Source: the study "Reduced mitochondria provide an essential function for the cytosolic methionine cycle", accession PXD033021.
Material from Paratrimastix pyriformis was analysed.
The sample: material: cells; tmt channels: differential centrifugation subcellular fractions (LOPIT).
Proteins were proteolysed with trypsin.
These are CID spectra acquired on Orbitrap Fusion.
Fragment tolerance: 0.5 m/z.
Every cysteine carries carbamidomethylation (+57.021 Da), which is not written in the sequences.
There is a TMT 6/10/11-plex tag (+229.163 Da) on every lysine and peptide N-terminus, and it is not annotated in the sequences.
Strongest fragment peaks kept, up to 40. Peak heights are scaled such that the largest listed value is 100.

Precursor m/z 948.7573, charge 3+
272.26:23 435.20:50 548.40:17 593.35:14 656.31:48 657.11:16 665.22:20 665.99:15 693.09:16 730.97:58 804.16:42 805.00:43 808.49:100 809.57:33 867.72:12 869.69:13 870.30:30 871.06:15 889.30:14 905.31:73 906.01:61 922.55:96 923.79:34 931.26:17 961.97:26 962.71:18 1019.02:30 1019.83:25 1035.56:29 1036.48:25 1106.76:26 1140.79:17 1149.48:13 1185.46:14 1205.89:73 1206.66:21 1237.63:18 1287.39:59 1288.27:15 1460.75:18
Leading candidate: ICDM(+15.99)CEMSGMFMALNPYLYPR
Confidence in the match: 0.60
Other contenders: ICDMCEM(+15.99)SGMFMALNPYLYPR 0.40
Observed mass: 2843.250 Da
Fragment matches (best match): y2 272.26, y3 435.20, y4 548.40, b7^2 593.35, y11^2 693.09, b10^2 730.97, b11^2 804.16, y6 808.49, y6 iso1 809.57, b12^2 870.30, b13^2 905.31, y7 922.55, b14^2 961.97, b15^2 1019.02, y8 1035.56, y9 1106.76, b7 1185.46, b18^2 1205.89, y10 1237.63, b19^2 1287.39, b10 1460.75